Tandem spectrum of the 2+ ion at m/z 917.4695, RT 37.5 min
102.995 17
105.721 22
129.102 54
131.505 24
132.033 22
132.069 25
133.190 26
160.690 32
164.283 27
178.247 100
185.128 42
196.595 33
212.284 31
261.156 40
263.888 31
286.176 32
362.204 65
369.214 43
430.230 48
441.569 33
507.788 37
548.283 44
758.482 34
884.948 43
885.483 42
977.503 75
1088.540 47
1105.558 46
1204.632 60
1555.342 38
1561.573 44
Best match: LATTNEVQTTNLWTNK - near certain, 99%
Error: -1.3 ppm
Intensity explained: 47%
Bond coverage: 8 of 15
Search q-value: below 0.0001
Order taken from the database: L1-A2, T4-E6, T9-L12, N15-K16
Annotation:
- 129.102: y(1)-H2O
- 185.128: b(2)
- 261.156: y(2)
- 286.176: b(3)
- 362.204: y(3)
- 369.214: b(4)-H2O
- 430.230: internal VQTT
- 548.283: y(4)
- 977.503: y(8)
- 1088.540: y(9)-NH3
- 1105.558: y(9)
- 1204.632: y(10)

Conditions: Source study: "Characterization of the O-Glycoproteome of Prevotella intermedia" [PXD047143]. Organism(s): Prevotella intermedia ATCC 25611 = DSM 20706. Cells lysed and fractionated; SDS-PAGE into 12 gel segments, in-gel trypsin digestion; Dionex UHPLC with Orbitrap Fusion Lumos, FAIMS, HCD/CID/ETD/EThcD. Peptides were generated by digestion with trypsin. Note that the instrument was Orbitrap Fusion Lumos.